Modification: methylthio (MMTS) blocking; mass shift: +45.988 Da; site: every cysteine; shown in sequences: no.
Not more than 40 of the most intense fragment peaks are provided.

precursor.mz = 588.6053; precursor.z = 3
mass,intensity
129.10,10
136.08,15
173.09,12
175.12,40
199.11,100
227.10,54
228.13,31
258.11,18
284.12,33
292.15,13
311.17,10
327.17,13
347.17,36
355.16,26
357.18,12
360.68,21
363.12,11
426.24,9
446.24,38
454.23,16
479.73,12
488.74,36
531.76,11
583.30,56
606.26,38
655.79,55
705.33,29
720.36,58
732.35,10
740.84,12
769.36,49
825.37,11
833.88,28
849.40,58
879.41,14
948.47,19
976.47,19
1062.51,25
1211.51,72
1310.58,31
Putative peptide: PEGAVVCNVEHHVGDR (99%)
Modified residues: only the fixed ones; Molecular formula: C72H114N24O24S2; Monoisotopic mass: 1762.7879 Da; Mass error: +3.5 ppm; Bond coverage: 14 of 15; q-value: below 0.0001; Taxon: Arabidopsis thaliana; Observed mass: 1762.794 Da; Termini: one end was not made by the enzyme; Order taken from the database: G14-D15
Peak identities: y(1) = 175.12, y(3) = 347.17, y(4) = 446.24, y(5) = 583.30, y(5)++ = 292.15, y(6) = 720.36, y(6)++ = 360.68, y(7) = 849.40, y(8) = 948.47, y(9) = 1062.51, y(9)++ = 531.76, y(10) = 1211.51, y(10)++ = 606.26, y(11) = 1310.58, y(11)++ = 655.79, y(12)++ = 705.33, y(13)++ = 740.84, y(14)++ = 769.36, y(15)++ = 833.88, b(2) = 227.10, b(3) = 284.12, b(4) = 355.16, b(5) = 454.23, y(15)-NH3++ = 825.37, a(2) = 199.11, a(4) = 327.17, a(5) = 426.24, internal GAV = 228.13, internal EGA = 258.11, internal EGAV = 357.18, internal VCN = 363.12

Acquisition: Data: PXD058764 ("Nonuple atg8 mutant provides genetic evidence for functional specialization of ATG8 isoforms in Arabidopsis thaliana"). The sample was taken from Arabidopsis thaliana. The sample: strain: Col-0; material: seedlings, 7-day-old; extract: streptavidin pull-down of biotinylated proteins, on-bead trypsin digest. Proteins were subjected to digestion with trypsin. Measured on Orbitrap Exploris 480 (HCD).